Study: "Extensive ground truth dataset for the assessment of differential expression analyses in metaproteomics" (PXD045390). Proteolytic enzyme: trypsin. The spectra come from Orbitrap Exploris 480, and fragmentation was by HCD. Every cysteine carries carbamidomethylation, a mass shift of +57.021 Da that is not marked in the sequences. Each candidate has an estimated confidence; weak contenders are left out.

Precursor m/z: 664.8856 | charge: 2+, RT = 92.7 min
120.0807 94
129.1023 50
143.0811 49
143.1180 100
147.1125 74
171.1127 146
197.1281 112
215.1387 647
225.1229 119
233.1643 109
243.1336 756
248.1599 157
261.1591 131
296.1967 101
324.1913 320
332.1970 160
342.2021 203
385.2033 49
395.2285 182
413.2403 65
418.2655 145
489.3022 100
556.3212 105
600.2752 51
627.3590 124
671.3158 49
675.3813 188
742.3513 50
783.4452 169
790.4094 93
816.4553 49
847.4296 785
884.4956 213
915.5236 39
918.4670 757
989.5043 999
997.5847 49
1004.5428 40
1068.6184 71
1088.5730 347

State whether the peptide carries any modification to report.
No.

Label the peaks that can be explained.
556.3212 = y5, 627.3590 = y6 +A, 783.4452 = y8 +GV, 884.4956 = y9 +T, 997.5847 = y10 +L, 1068.6184 = y11 +A, 261.1591 = b2 +FL, 332.1970 = b3 +A, 233.1643 = a2, 120.0807 = immonium F

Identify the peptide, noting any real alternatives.
FLALTGVAPGQVR 99%
Likely co-fragmented peptide: ELVAAGDWAGITK (2+), giving 147.1125 = y1, 243.1336 = b2, 248.1599 = y2, 342.2021 = b3, 413.2403 = b4, 418.2655 = y4, 489.3022 = y5, 675.3813 = y6, 790.4094 = y7, 847.4296 = y8, 918.4670 = y9, 989.5043 = y10, 1088.5730 = y11